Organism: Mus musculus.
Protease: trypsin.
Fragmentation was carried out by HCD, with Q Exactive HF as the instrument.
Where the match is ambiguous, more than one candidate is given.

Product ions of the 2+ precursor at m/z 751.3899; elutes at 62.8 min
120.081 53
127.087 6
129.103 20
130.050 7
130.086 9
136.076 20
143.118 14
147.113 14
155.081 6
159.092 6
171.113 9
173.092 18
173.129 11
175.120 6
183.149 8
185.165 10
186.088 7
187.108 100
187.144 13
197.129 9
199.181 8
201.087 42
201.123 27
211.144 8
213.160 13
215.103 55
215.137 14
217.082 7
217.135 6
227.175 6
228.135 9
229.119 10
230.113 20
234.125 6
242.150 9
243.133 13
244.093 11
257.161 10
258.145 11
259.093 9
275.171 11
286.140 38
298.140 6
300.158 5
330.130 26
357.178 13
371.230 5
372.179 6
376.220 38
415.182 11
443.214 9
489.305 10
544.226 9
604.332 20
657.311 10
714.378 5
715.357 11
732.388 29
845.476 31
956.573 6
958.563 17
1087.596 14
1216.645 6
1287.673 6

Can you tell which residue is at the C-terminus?
K, lysine.

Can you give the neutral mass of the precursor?
It is 1500.765 Da, since (m/z − 1.00728) × 2 gives that value.

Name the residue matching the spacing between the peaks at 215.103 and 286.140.
The separation is 71.037, consistent with alanine (A) at residue mass 71.037.

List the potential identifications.
DVAEELIQDITQK
ID confidence: 0.99

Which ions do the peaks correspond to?
m/z 129.10: y1-H2O
m/z 130.09: y1-NH3
m/z 143.12: int VA-CO
m/z 147.11: y1
m/z 171.11: int VA
m/z 173.09: int AE-CO
m/z 187.11: a2
m/z 187.14: int IT-CO
m/z 197.13: int IT-H2O
m/z 199.18: int LI-CO
m/z 201.09: int AE
m/z 201.12: int DI-CO
m/z 215.10: b2
m/z 215.14: int IT
m/z 227.18: int LI
m/z 229.12: int DI
m/z 230.11: int TQ
m/z 242.15: int IQ
m/z 243.13: int EL
m/z 244.09: int QD
m/z 257.16: y2-H2O
m/z 258.15: a3
m/z 259.09: int EE
m/z 275.17: y2
m/z 286.14: b3
m/z 300.16: int VAE
m/z 330.13: int AEE
m/z 357.18: int IQD
m/z 372.18: int EEL
m/z 376.22: y3
m/z 415.18: b4
m/z 443.21: int AEEL
m/z 489.31: y4
m/z 544.23: b5
m/z 604.33: y5
m/z 657.31: b6
m/z 714.38: y6-H2O
m/z 715.36: y6-NH3
m/z 732.39: y6
m/z 845.48: y7
m/z 958.56: y8
m/z 1087.60: y9
m/z 1216.65: y10
m/z 1287.67: y11